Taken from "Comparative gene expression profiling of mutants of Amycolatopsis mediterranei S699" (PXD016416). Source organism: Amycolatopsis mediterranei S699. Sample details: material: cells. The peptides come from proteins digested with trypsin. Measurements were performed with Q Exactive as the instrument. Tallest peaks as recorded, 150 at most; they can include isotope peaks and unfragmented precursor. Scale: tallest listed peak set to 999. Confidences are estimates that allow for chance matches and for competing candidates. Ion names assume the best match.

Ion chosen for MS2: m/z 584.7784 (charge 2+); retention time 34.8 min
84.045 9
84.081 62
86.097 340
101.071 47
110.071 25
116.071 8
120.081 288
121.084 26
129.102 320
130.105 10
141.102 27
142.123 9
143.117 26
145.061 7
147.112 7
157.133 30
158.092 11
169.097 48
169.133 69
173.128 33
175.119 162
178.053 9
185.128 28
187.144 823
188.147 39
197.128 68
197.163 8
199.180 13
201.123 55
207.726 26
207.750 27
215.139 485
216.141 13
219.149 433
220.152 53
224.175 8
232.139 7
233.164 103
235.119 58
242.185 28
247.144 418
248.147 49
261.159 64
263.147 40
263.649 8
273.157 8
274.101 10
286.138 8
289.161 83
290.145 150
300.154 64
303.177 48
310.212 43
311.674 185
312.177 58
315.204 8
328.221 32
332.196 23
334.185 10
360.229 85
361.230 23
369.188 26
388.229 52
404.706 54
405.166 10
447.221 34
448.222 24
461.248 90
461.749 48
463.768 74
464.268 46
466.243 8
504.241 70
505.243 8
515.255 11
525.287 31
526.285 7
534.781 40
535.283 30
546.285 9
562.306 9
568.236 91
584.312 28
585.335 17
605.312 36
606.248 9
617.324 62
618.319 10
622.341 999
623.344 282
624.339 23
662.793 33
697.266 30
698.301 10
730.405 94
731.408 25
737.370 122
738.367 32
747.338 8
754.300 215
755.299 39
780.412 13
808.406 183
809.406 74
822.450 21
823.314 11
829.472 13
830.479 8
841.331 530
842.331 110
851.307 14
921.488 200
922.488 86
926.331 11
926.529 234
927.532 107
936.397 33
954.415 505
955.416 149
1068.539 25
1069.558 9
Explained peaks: 187.144 a2; 841.331 y7; 954.415 y8; 215.139 b2; 86.097 imm. L/I; 754.300 y6; 175.119 y1; 290.145 y2; 955.416 y8 M+1; 842.331 y7 M+1; 568.236 y4; 197.128 b2-H2O; 310.212 b3-H2O; 188.147 a2 M+1; 755.299 y6 M+1; 936.397 y8-H2O; 328.221 b3; 216.141 b2 M+1; 823.314 y7-H2O; 158.092 y1-NH3; 274.101 int SGE; 84.045 imm. E-H2O
Interpretation: TLLSGEYDDR (confident)
Mods: none
Chemical formula: C49H77N13O20
Calculated mass: 1167.5408 Da
Cleavages seen: 6 of 9
Protein: Peptide chain release factor 2 (prfB, A0A9R0U6L9)
Taxon: Amycolatopsis mediterranei
Order not shown by the fragments: T1-L2, G5-E6, Y7-D8
Probable second peptide in the scan: VFLADPHVGGR, 2+, precursor 584.32. Ions: 232.139 y2; 247.144 b2; 289.161 y3; 360.229 b3; 388.229 y4; 525.287 y5; 622.341 y6; 737.370 y7; 808.406 y8; 921.488 y9